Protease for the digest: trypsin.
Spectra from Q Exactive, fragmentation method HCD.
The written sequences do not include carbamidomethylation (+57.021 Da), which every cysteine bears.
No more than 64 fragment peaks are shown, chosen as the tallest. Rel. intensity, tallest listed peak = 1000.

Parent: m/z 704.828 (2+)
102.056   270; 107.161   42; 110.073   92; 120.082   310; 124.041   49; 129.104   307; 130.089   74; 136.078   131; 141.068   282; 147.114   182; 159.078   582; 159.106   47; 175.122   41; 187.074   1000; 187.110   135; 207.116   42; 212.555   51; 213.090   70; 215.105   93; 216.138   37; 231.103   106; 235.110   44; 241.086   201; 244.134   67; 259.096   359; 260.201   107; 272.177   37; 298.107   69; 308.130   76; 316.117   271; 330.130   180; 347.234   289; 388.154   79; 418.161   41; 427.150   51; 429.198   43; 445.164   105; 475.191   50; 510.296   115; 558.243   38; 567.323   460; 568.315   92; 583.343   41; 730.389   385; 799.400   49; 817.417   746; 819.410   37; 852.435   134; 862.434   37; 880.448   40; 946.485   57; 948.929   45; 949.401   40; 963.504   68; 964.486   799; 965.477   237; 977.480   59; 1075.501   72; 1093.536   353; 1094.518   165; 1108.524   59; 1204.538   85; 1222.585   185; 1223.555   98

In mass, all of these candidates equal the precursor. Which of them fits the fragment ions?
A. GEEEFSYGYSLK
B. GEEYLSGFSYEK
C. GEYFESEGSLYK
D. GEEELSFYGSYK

GEEEFSYGYSLK, candidate A.

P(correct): 99%
Fragment ions:
187.074  b2
964.486  y8
817.417  y7
159.078  a2
567.323  y5
730.389  y6
259.096  internal EE
1093.536  y9
120.082  F immonium
129.104  y1-18
347.234  y3
316.117  b3
102.056  E immonium
241.086  internal EE-18
1222.585  y10
147.114  y1
136.078  Y immonium
510.296  y4
260.201  y2
231.103  internal EE-28
445.164  b4
308.130  internal SYG
130.089  y1-17
298.107  b3-18
946.485  y8-18
427.150  b4-18
799.400  y7-18
235.110  internal FS
207.116  internal FS-28